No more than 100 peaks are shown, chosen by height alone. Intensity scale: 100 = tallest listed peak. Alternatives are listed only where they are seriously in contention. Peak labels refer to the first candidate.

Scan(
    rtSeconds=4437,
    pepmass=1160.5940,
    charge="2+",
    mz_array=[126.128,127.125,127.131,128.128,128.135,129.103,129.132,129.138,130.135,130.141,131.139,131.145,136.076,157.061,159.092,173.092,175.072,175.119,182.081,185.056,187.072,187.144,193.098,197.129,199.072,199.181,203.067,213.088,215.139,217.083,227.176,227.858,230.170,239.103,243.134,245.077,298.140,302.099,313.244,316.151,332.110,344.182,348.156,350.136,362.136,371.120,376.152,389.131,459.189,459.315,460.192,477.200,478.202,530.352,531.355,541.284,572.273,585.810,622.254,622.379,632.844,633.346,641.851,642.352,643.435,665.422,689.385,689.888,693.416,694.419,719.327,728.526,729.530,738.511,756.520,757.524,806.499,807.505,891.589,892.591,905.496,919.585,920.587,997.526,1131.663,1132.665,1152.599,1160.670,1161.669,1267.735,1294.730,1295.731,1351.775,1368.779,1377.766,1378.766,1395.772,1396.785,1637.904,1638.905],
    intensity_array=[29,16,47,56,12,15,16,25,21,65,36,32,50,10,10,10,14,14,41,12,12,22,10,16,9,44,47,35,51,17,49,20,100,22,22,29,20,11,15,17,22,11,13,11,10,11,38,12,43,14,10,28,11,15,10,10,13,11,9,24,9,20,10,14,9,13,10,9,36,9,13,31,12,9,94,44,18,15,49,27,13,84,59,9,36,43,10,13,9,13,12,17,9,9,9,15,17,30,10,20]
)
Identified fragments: 230.170 intact tag, 756.520 b5, 919.585 b6, 130.141 reporter, 920.587 b6 M+1, 128.128 reporter, 136.076 imm. Y, 227.176 b2, 891.589 a6, 127.131 reporter, 757.524 b5 M+1, 199.181 a2, 1132.665 b8 M+1, 182.081 y1, 376.152 int. YPD, 693.416 int. ATK(+229.16)Y, 131.139 reporter, 1131.663 b8, 131.145 reporter, 728.526 a5, 126.128 reporter, 477.200 int. PDYT, 892.591 a6 M+1, 129.138 reporter, 622.379 int. TK(+229.16)Y, 332.110 int. SDE, 239.103 y2, 130.135 reporter, 298.140 int. ISD-H2O, 1295.731 b9 M+1, 316.151 int. ISD, 1395.772 b10, 127.125 reporter, 129.132 reporter, 530.352 int. ATK(+229.16), 719.327 int. PDYTIE, 128.135 reporter, 389.131 int. SDEG, 1294.730 b9, 729.530 a5 M+1, 478.202 int. PDYT M+1, 350.136 y3-H2O, 344.182 int. TIE, 302.099 int. DEG, 689.385 b10-H2O^2+, 531.355 int. ATK(+229.16) M+1, 1637.904 b12, 738.511 b5-H2O, 689.888 b10-H2O^2+ M+1, 694.419 int. ATK(+229.16)Y M+1, 643.435 int. LATK(+229.16), 1377.766 b10-H2O
Putative peptide: ILATK(+229.16)YPDYTIEISDEGY
Confidence in the match: 99%
Other possibilities: none close
PTMs: a TMT 6/10/11-plex tag on K5; Mass error: +0.4 ppm; Share of listed intensity explained: 66%; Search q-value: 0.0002; Observed mass: 2319.173 Da

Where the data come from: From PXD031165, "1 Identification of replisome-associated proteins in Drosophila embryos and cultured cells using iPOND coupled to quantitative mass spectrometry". Material from Drosophila melanogaster was analysed. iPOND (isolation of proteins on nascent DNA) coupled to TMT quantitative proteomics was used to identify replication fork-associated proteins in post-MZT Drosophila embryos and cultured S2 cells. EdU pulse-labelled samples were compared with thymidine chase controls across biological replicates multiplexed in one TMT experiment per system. Experimental condition: extract: iPOND streptavidin pull-down of EdU-labelled nascent chromatin; multiplexed conditions: EdU pulse and thymidine chase replicates. The protease used was trypsin. For these spectra the fragmentation method was HCD.